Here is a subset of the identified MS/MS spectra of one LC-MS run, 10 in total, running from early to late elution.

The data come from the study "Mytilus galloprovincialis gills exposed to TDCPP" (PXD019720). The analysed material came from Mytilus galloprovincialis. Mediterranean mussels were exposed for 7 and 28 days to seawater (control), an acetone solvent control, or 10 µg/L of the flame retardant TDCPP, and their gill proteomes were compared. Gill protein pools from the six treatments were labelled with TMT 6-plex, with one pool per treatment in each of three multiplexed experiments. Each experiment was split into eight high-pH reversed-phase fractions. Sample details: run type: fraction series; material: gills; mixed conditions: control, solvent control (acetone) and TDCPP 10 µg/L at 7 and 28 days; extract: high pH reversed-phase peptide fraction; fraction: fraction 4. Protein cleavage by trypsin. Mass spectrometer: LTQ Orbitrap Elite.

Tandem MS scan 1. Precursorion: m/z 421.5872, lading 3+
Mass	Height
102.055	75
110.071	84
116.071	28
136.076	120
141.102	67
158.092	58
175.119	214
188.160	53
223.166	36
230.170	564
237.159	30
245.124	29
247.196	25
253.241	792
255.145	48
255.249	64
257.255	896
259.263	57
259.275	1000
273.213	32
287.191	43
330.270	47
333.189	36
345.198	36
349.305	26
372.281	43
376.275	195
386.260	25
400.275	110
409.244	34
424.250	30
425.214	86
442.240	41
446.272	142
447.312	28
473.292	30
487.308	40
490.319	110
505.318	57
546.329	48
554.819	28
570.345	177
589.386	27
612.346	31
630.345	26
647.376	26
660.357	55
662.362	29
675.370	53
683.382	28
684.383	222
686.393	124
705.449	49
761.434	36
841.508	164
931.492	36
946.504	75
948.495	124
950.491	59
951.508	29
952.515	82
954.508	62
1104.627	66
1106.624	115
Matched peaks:
- y1+ +R, 175.12
- y3+ +AS, 333.19
- y4+ +I, 446.27
- b1+ +[+229.1629]-D, 345.20
- b3++ +K[+229.1629]D, 409.24
- y1-NH3+, 158.09
- y2-NH3+, 245.12
- intact tag, 230.17
Rank 1: [+229.1629]-DK[+229.1629]DIASR
Est. probability: 90%
Monoisotopic mass: 1261.7396 Da | Error: +0.1 ppm | Bond coverage: 4 of 6 | Protein match: Androglobin (MGAL_10B065436, A0A8B6EPP0) | Organism: Mytilus galloprovincialis | Measured neutral mass: 1261.740 Da

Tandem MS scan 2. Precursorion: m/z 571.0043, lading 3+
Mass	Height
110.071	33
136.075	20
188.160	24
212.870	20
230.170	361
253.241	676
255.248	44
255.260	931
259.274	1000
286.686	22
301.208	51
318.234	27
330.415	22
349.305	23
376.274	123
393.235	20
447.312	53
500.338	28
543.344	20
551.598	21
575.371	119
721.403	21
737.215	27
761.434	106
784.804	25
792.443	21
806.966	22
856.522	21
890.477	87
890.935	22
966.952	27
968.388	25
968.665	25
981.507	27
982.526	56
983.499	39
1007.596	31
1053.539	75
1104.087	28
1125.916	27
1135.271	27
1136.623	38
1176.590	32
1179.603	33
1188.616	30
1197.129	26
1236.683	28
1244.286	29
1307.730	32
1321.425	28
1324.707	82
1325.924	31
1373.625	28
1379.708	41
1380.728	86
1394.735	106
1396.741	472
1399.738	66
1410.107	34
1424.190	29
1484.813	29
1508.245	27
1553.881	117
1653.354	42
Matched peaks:
- y1+ +K[+229.1629], 376.27
- y2+ +A, 447.31
- y4+ +GA, 575.37
- y6+ +GE, 761.43
- y7+ +E, 890.48
- y8+ +Y, 1053.54
- b1+ +[+229.1629]-A, 301.21
- b5+, 1007.60
- b6+ +E, 1136.62
- y3-H2O+, 500.34
- Y immonium, 136.08
- intact tag, 230.17
Rank 1: [+229.1629]-AK[+229.1629]YEGEGAAK[+229.1629]
Est. probability: 90%
Monoisotopic mass: 1709.9921 Da | Error: -0.6 ppm | Bond coverage: 8 of 9 | Protein match: Myosin heavy chain 6/7 (MGAL_10B042719, A0A8B6H7X6) | Organism: Mytilus galloprovincialis | Measured neutral mass: 1709.991 Da

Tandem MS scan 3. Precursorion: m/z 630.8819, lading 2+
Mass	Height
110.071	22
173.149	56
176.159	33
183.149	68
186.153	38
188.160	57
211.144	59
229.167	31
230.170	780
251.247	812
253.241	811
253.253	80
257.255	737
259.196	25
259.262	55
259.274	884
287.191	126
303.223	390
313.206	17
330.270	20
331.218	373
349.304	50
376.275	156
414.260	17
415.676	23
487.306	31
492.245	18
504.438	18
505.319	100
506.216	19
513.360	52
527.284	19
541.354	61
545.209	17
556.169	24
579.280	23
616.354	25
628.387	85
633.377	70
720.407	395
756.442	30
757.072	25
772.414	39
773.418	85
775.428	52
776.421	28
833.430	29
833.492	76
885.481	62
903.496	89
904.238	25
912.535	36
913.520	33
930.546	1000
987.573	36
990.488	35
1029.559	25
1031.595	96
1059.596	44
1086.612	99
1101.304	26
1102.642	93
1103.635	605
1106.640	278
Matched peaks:
- y1+ +K[+229.1629], 376.28
- y2+ +E, 505.32
- y3+ +Q, 633.38
- y4+ +S, 720.41
- y5+ +L, 833.49
- y6+ +P, 930.55
- b1+ +[+229.1629]-T, 331.22
- b3+ +PL, 541.35
- b4+ +S, 628.39
- b5+ +Q, 756.44
- b6+ +E, 885.48
- y2-H2O+, 487.31
- y3-NH3+, 616.35
- y6-H2O+, 912.54
- y6-NH3+, 913.52
- a1+, 303.22
- a3+, 513.36
- intact tag, 230.17
Rank 1: [+229.1629]-TPLSQEK[+229.1629]
Est. probability: 99%
Monoisotopic mass: 1259.7491 Da | Error: +0.1 ppm | Bond coverage: 6 of 6 | Protein match: Proteasome subunit beta (MGAL_10B001090, A0A8B6C1U6) | Organism: Mytilus galloprovincialis | Measured neutral mass: 1259.749 Da

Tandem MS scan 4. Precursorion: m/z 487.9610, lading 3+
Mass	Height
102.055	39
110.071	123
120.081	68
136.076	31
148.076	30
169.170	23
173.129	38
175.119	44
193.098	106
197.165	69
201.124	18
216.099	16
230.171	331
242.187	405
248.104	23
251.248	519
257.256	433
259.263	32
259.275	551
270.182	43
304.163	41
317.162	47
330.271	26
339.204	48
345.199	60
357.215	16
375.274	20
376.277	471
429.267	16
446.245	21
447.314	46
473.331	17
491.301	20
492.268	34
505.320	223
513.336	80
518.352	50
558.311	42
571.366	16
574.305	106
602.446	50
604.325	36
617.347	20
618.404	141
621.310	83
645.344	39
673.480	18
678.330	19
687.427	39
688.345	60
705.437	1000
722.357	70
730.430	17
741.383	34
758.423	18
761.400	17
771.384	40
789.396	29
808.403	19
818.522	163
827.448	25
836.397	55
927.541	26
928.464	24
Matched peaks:
- y1+ +K[+229.1629], 376.28
- y2+ +A, 447.31
- y3+ +A, 518.35
- b2+ +[+229.1629]-AQ, 429.27
- b3+ +E, 558.31
- b4+ +S, 645.34
- b5+ +L, 758.42
- y5-NH3+, 687.43
- b6-H2O+, 827.45
- a4+, 617.35
- a5+, 730.43
- E immonium, 102.06
- intact tag, 230.17
Rank 1: [+229.1629]-AQESLSVAAK[+229.1629]
Est. probability: 90%
Monoisotopic mass: 1460.8604 Da | Error: +0.5 ppm | Bond coverage: 7 of 9 | Protein match: Thiaminase-2/PQQC domain-containing protein (MGAL_10B076384, A0A8B6FHG0) | Organism: Mytilus galloprovincialis | Measured neutral mass: 1460.861 Da

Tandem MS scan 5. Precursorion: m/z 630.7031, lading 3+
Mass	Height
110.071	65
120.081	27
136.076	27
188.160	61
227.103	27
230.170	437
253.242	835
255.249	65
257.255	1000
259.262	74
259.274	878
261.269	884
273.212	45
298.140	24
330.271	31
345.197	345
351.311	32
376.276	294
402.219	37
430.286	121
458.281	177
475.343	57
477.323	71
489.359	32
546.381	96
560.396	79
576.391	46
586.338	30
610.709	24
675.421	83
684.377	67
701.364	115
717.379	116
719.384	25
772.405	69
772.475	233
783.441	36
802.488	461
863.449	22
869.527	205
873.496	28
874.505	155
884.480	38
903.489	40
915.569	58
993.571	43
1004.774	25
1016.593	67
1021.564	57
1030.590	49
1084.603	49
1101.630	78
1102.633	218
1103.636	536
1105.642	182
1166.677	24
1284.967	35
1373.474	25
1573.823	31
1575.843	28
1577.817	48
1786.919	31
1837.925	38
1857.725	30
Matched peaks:
- y1+ +K[+229.1629], 376.28
- y2+ +V, 475.34
- y3+ +A, 546.38
- y4+ +E, 675.42
- y5+ +P, 772.48
- y6+ +P, 869.53
- y7+ +F, 1016.59
- b2+ +[+229.1629]-GD, 402.22
- b4+ +K[+229.1629]D, 874.51
- b5+ +F, 1021.56
- a5+, 993.57
- F immonium, 120.08
- intact tag, 230.17
Rank 1: [+229.1629]-GDK[+229.1629]DFPPEAVK[+229.1629]
Est. probability: 90%
Monoisotopic mass: 1889.0867 Da | Error: +0.4 ppm | Bond coverage: 8 of 10 | Protein match: Death-associated protein 1 (MGAL_10B084403, A0A8B6H151) | Organism: Mytilus galloprovincialis | Measured neutral mass: 1889.087 Da
Apparently also in the isolation window: [+229.1629]-DIQDAIK[+229.1629] [z=2] - b2+ 458.28, y2+ 489.36, y3+ 560.40, b3+ 586.34, b4+ 701.36, b5+ 772.41

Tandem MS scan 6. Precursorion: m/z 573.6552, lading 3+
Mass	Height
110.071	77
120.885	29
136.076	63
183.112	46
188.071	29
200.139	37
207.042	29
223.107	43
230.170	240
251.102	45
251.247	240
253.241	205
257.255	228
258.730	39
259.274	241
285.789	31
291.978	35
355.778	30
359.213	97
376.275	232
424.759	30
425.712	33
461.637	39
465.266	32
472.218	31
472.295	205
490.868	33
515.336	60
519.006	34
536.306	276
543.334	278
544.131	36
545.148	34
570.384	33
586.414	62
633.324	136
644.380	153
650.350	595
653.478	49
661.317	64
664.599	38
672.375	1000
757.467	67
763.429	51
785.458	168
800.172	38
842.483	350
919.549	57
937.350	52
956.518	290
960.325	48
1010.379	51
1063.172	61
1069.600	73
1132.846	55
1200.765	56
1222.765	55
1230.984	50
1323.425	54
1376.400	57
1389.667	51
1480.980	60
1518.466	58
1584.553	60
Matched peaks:
- y1+ +K[+229.1629], 376.28
- y2+ +C[+57.0215], 536.31
- y3+ +N, 650.35
- y4+ +I, 763.43
- b1+ +[+229.1629]-E, 359.21
- b2+ +L, 472.30
- b3+ +A, 543.33
- b4+ +E, 672.38
- b5+ +I, 785.46
- b6+ +G, 842.48
- b7+ +N, 956.52
- b8+ +I, 1069.60
- y3-NH3+, 633.32
- a3+, 515.34
- a4+, 644.38
- a5+, 757.47
- intact tag, 230.17
Rank 1: [+229.1629]-ELAEIGNINC[+57.0215]K[+229.1629]
Est. probability: 99%
Monoisotopic mass: 1717.9439 Da | Error: -0.0 ppm | Bond coverage: 10 of 10 | Protein match: Formimidoyltransferase-cyclodeaminase (MGAL_10B006279, A0A8B6BG81) | Organism: Mytilus galloprovincialis | Measured neutral mass: 1717.944 Da

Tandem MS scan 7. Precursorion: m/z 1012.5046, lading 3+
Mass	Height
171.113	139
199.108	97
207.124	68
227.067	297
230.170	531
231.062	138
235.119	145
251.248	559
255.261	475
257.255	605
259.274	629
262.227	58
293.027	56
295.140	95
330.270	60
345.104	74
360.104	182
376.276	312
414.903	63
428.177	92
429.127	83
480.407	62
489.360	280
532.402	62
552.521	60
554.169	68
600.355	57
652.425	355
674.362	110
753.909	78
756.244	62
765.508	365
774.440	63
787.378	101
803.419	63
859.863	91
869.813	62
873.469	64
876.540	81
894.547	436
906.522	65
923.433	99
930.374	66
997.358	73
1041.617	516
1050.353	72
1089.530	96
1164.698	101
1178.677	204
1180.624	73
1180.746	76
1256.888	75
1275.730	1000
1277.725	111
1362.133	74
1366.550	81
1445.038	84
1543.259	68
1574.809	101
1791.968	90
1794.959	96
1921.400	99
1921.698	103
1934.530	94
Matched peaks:
- y1+ +K[+229.1629], 376.28
- y2+ +I, 489.36
- y3+ +Y, 652.43
- y4+ +L, 765.51
- y5+ +E, 894.55
- y6+ +F, 1041.62
- y7+ +H, 1178.68
- y8+ +P, 1275.73
- b3+ +[+42.0106]-SDD, 360.10
- y5-H2O+, 876.54
- b2-H2O+, 227.07
- b5-NH3+, 554.17
- internal-DDN, 345.10
- internal-DNPT, 428.18
- internal-SDNK[+229.1629], 674.36
- internal-PHFELY, 787.38
- intact tag, 230.17
Rank 1: [+42.0106]-SDDNPTNDSVSDNK[+229.1629]PHFELYIK[+229.1629]
Est. probability: 90%
Monoisotopic mass: 3034.4926 Da | Error: -0.2 ppm | Bond coverage: 9 of 21 | Measured neutral mass: 3034.492 Da

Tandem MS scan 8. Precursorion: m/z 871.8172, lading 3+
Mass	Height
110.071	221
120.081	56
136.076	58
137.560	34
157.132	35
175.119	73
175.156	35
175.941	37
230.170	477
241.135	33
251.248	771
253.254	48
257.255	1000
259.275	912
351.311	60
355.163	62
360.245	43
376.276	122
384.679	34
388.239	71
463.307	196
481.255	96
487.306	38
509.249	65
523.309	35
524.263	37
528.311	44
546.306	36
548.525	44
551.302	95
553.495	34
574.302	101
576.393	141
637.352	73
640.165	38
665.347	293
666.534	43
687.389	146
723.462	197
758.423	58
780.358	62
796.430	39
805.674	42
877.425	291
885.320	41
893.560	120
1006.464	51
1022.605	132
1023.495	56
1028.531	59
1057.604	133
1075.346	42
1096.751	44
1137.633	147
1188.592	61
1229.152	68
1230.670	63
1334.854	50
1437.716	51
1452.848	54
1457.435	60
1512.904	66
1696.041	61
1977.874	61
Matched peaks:
- y1+ +K[+229.1629], 376.28
- y2+ +S, 463.31
- y3+ +I, 576.39
- y4+ +F, 723.46
- y6+ +GI, 893.56
- y7+ +E, 1022.61
- y8+ +D, 1137.63
- b2+ +[+229.1629]-GT, 388.24
- b3+ +Y, 551.30
- b4+ +N, 665.35
- b6+ +PD, 877.43
- b7+ +E, 1006.46
- b10++ +K[+229.1629]LD, 796.43
- a2+, 360.25
- a3+, 523.31
- a4+, 637.35
- F immonium, 120.08
- Y immonium, 136.08
- intact tag, 230.17
Rank 1: [+229.1629]-GTYNPDEK[+229.1629]LDEGIFISK[+229.1629]
Est. probability: 99%
Monoisotopic mass: 2612.4306 Da | Error: -0.3 ppm | Bond coverage: 12 of 16 | Protein match: Protein scribble (MGAL_10B085492, A0A8B6F0T3) | Organism: Mytilus galloprovincialis | Measured neutral mass: 2612.430 Da

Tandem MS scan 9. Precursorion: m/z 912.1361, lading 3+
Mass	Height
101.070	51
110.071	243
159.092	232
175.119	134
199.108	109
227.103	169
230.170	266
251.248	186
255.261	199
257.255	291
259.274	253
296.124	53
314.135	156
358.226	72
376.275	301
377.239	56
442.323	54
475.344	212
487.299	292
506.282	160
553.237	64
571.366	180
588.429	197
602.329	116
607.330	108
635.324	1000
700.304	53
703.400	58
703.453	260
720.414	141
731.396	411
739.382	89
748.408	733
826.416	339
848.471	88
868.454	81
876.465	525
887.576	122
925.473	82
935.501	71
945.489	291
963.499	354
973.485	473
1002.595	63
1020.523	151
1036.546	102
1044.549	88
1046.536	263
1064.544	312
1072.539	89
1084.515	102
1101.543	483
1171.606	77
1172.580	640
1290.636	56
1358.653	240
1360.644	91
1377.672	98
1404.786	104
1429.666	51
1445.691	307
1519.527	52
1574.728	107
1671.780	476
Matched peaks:
- y1+ +K[+229.1629], 376.28
- y2+ +V, 475.34
- y3+ +I, 588.43
- y4+ +D, 703.45
- y6+ +AL, 887.58
- y7+ +D, 1002.60
- b2+ +[+229.1629]-VL, 442.32
- b3+ +E, 571.37
- b4+ +C[+57.0215], 731.40
- b5+ +H, 868.45
- b6+ +G, 925.47
- b7+ +F, 1072.54
- b8+ +V, 1171.61
- a4+, 703.40
- a7+, 1044.55
- Q immonium, 101.07
- H immonium, 110.07
- intact tag, 230.17
Rank 1: [+229.1629]-VLEC[+57.0215]HGFVC[+57.0215]ASDQDALDIVK[+229.1629]
Est. probability: 99%
Monoisotopic mass: 2733.3872 Da | Error: -0.3 ppm | Bond coverage: 13 of 19 | Protein match: PID domain-containing protein (MGAL_10B082430, A0A8B6CF89) | Organism: Mytilus galloprovincialis | Measured neutral mass: 2733.386 Da
Apparently also in the isolation window: [+229.1629]-FEEIQSTPESWAQFSHDNVVR [z=3] - y1+ 175.12, y4+ 487.30, b2+ 506.28, y5+ 602.33, b3+ 635.32, y6+ 739.38, b4+ 748.41, y7+ 826.42, b5+ 876.47, b6+ 963.50, y8+ 973.49, b7+ 1064.54, y9+ 1101.54, y10+ 1172.58, b9+ 1290.64, y11+ 1358.65, b10+ 1377.67, y12+ 1445.69, y13+ 1574.73, y14+ 1671.78

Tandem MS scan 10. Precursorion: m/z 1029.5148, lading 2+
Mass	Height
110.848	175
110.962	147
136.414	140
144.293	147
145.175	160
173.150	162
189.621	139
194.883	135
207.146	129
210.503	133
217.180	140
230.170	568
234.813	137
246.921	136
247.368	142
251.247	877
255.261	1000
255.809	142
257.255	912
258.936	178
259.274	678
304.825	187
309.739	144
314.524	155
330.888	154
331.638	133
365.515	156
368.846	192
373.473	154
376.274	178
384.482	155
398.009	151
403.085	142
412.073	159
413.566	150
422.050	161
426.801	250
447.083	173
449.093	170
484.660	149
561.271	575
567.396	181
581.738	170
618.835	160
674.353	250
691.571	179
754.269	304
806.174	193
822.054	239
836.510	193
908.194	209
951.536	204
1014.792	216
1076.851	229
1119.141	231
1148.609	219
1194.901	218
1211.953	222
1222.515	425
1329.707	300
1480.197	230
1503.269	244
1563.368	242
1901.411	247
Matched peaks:
- y1+ +K[+229.1629], 376.27
- y5+, 836.51
- y6+ +D, 951.54
- b3+ +[+229.1629]-TDD, 561.27
- b4+ +I, 674.35
- b8+, 1222.52
- intact tag, 230.17
Rank 1: [+229.1629]-TDDIC[+57.0215]SWDAEFLK[+229.1629]
Est. probability: 90%
Monoisotopic mass: 2057.0181 Da | Error: -1.5 ppm | Bond coverage: 5 of 12 | Protein match: S-phase kinase-associated protein 1 (MGAL_10B091000, A0A8B6F7R2) | Organism: Mytilus galloprovincialis | Measured neutral mass: 2057.015 Da